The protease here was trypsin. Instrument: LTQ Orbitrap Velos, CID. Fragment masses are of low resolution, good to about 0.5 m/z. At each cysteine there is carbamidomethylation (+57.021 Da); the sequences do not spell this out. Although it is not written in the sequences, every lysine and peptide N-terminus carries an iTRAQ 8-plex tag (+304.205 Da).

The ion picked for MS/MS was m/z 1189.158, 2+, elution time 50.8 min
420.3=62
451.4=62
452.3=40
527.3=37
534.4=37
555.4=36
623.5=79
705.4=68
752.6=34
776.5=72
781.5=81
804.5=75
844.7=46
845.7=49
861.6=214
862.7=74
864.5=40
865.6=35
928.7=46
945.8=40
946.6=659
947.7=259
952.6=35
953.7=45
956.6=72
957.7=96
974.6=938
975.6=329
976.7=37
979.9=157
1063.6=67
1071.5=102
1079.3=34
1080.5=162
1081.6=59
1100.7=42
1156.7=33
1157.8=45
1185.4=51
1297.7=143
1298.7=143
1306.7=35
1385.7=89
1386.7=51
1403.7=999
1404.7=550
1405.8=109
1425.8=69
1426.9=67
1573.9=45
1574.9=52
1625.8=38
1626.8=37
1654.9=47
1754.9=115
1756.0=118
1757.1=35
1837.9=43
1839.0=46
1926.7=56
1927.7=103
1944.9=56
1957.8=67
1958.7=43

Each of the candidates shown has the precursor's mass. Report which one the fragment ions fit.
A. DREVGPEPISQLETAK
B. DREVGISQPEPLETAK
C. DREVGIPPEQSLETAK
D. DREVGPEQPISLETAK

C = DREVGIPPEQSLETAK.

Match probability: 99%
Marked peaks: {"b1": 420.3, "y1": 451.4, "y3": 623.5, "b3": 705.4, "y4": 752.6, "a4": 776.5, "b4": 804.5, "b5": 861.6, "b5+i": 862.7, "a6": 946.6, "y6": 952.6, "b6-H2O": 956.6, "b6-NH3": 957.7, "b6": 974.6, "b6+i": 975.6, "y15²⁺": 979.9, "y7-NH3": 1063.6, "b7": 1071.5, "y7": 1080.5, "y7+i": 1081.6, "b9": 1297.7, "b9+i": 1298.7, "y9": 1306.7, "y10-H2O": 1385.7, "y10": 1403.7, "y10+i": 1404.7, "b10": 1425.8, "b10+i": 1426.9, "y12": 1573.9, "y12+i": 1574.9, "b12": 1625.8, "b12+i": 1626.8, "y13-H2O": 1654.9, "b13": 1754.9, "b13+i": 1756.0, "b14-H2O": 1837.9}